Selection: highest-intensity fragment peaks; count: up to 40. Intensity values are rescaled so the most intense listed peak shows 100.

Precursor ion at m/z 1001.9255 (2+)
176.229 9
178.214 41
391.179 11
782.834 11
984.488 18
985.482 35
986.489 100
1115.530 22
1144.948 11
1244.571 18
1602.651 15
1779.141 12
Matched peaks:
ion	m/z
y_10+	986.49
y_11+	1115.53
y_12+	1244.57
Call: EAAENDEEEPGEATGEAVR
Certainty: 0.60
Alternative assignments: another sequence or form (confidence 0.40)

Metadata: Taxonomy: Homo sapiens. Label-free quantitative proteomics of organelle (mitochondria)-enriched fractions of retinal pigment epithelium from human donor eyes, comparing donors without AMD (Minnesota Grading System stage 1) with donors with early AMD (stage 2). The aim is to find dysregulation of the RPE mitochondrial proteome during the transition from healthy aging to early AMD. Sample conditions: material: retinal pigment epithelium, organelle-enriched fraction; clinical group: early AMD (Minnesota Grading System stage 2). The proteins were cleaved with trypsin. Source instrument: Orbitrap Fusion Lumos.